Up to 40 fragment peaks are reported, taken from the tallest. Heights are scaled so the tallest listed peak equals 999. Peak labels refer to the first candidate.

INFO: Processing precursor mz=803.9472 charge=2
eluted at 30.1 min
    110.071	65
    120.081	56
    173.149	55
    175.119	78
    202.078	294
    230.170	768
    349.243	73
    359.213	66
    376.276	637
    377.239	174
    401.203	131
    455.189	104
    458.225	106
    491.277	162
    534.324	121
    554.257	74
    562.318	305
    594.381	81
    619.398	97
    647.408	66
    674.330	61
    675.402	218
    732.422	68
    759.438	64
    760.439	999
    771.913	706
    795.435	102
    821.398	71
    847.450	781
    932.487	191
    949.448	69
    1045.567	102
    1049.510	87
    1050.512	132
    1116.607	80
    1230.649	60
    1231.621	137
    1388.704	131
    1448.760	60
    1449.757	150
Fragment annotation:
m/z 760.439: y5
m/z 847.450: b6
m/z 230.170: intact tag
m/z 376.276: y1
m/z 562.318: b3
m/z 675.402: b4
m/z 932.487: y7
m/z 377.239: b1
m/z 491.277: b2
m/z 1231.621: b10
m/z 534.324: a3
m/z 795.435: parent-17(2+)
m/z 349.243: a1
m/z 732.422: b5
m/z 647.408: a4
m/z 1230.649: y10
m/z 120.081: imm(F)
Leading candidate: (tmt)-FNAIGDPTADK(tmt)
Confidence: 99%
Formula: C66[13C]8H117N15[15N]2O22 | Intensity explained: 63% | Bonds covered: 7 of 10 | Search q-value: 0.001 | Protein match: TerD family protein (EU348_14705, A0A411DPV6) | Protein positions: 178-188 | Neutral mass: 1605.880 Da | Order not shown by the fragments: P7-D10

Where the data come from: Sample from Chryseobacterium sp. P567. Sample details: strain: WX1; material: cells; time: 24 h; medium: doxycycline degradation medium. Cleavage enzyme: trypsin. Spectra were acquired by HCD fragmentation; the instrument was Orbitrap Exploris 480.